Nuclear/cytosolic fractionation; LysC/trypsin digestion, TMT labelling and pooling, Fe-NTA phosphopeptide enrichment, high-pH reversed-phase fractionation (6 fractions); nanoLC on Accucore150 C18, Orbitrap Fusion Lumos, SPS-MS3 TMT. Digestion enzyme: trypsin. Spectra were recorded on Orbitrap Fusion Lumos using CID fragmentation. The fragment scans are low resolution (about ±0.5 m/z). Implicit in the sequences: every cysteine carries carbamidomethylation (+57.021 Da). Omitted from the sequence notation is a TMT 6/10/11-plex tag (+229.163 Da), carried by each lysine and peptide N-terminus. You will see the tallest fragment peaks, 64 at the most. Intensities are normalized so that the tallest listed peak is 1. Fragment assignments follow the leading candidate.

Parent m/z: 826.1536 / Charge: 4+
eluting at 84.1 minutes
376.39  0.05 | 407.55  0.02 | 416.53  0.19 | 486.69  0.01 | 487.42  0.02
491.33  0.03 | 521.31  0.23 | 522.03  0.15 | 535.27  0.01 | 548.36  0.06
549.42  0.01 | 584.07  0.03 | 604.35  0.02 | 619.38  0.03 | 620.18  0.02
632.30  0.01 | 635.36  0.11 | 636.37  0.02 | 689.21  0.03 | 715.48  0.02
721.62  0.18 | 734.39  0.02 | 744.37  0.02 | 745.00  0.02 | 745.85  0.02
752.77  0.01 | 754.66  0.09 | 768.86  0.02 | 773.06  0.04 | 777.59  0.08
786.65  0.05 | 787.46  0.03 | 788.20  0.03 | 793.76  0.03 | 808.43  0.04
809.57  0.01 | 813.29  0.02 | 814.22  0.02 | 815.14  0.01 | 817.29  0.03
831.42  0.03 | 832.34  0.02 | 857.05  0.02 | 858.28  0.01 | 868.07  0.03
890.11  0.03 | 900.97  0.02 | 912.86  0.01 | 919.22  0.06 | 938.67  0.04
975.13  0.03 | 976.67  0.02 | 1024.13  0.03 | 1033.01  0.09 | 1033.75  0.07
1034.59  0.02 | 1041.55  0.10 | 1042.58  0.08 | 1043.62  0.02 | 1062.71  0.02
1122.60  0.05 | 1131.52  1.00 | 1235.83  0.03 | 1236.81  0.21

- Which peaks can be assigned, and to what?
  y1 = 376.39; y2 = 491.33; y3 = 548.36; y4 = 635.36; y6 = 831.42; y6++ = 416.53; y8 = 1041.55; y8++ = 521.31; y10++ = 619.38; b4 = 721.62; b17++ = 1033.01; b22-H3PO4++ = 1235.83; y3 isotope = 549.42; y4 isotope = 636.37; y8 isotope = 1042.58

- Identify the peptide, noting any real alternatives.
  GPRT[Phospho]PPGPPPPDDDEDDPVPLPVSGDK (confident)